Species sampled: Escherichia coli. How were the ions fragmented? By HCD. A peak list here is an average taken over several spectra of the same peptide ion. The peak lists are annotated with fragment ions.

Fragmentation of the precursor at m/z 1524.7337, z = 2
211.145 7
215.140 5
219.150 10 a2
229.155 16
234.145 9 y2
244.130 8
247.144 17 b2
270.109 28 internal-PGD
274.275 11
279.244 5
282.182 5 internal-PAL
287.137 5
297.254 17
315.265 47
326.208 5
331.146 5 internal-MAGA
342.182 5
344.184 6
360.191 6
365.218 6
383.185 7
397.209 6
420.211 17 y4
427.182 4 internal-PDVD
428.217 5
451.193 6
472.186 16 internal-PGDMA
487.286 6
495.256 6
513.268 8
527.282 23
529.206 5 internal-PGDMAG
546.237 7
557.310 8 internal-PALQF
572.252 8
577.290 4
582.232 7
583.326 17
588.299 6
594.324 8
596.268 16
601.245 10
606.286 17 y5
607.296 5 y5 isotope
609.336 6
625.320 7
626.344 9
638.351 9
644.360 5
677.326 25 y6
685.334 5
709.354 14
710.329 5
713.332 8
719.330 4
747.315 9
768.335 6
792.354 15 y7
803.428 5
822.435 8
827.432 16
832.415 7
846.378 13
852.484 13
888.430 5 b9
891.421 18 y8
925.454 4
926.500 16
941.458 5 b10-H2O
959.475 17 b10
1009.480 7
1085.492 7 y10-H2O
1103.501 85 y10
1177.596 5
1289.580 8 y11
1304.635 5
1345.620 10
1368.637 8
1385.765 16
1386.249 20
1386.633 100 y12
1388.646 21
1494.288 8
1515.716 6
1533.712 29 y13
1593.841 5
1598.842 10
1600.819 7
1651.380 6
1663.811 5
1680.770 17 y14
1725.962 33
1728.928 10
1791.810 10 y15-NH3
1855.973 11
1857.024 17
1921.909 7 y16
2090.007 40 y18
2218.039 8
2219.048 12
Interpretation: FVLPGDMAGAPALQFFPWPDVDAWGESK
Reliability: 99%
Mods: none
Chemical formula: C145H202N32O39S
Calculated mass: 3047.4528 Da
Bonds covered: 15 of 27
Stretches of unproven order: F1-V2, L3-G9, P11-A12, L13-Q14, P19-D20, G25-E26, S27-K28